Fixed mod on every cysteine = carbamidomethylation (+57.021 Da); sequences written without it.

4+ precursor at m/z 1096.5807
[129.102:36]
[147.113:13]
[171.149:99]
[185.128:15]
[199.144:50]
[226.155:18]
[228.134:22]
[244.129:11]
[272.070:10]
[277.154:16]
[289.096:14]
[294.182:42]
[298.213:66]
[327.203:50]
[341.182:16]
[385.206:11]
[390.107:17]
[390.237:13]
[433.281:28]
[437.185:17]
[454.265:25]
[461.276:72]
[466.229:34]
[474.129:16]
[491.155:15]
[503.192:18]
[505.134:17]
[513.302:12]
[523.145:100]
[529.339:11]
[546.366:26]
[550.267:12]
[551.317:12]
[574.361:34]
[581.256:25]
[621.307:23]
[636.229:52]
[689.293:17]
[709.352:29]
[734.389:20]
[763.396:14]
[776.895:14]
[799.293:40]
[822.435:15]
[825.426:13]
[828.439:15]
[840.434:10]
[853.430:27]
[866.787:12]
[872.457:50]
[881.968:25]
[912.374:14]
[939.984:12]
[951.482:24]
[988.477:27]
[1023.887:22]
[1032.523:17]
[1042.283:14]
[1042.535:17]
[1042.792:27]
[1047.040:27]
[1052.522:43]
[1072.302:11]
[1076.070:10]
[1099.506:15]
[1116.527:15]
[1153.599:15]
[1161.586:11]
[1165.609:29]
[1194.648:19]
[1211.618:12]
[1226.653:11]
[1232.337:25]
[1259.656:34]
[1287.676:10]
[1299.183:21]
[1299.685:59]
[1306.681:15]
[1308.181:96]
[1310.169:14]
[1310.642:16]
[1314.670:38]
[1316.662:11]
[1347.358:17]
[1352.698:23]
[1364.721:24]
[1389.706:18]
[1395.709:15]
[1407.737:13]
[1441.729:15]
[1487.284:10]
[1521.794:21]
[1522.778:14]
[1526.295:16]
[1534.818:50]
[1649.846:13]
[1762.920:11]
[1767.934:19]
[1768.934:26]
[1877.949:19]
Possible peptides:
* VVQCSDLGLDKVPKDLPPDTTLLDLQNNKITEIKDGDFK picked at isotope +1, probability 90%
Elemental formula: C192H317N49O65S | Matched intensity: 51% | Protein match: Decorin (DCN, P07585) | Measured neutral mass: 4382.294 Da (M+1 peak)
Fragment assignments: 147.113 y1, 294.182 y2, 466.229 y4, 581.256 y5, 709.352 y6, 822.435 y7, 951.482 y8, 1052.522 y9, 1165.609 y10, 1407.737 y12, 1521.794 y13, 1649.846 y14, 825.426 y14^2, 1762.920 y15, 881.968 y15^2, 1877.949 y16, 1259.656 y22^2, 1308.181 y23^2, 872.457 y23^3, 1364.721 y24^2, 1534.818 y27^2, 1352.698 y36^3, 199.144 b2, 327.203 b3, 689.293 b6, 1314.670 b12, 1767.934 b16, 129.102 y1-H2O, 277.154 y2-NH3, 1299.183 y23-H2O^2, 1526.295 y27-NH3^2, 1522.778 b14-NH3, 171.149 a2, 226.155 int(PK), 228.134 int(VQ), 244.129 int(DK), 289.096 int(QC), 341.182 int(PKD), 454.265 int(PKDL), 491.155 int(QCSD), 551.317 int(PKDLP), 1299.685 y23-H2O^2 M+1, 1768.934 b16 M+1

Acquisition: Biological source: Homo sapiens. Sample details: clinical group: histologically normal; time: fetal; material: gut; extract: basic reversed-phase peptide fractionation; method: basic reversed-phase fractionation, LTQ Orbitrap Elite; fraction: 19. Peptides were produced with trypsin as the protease. Method used for fragmentation: HCD.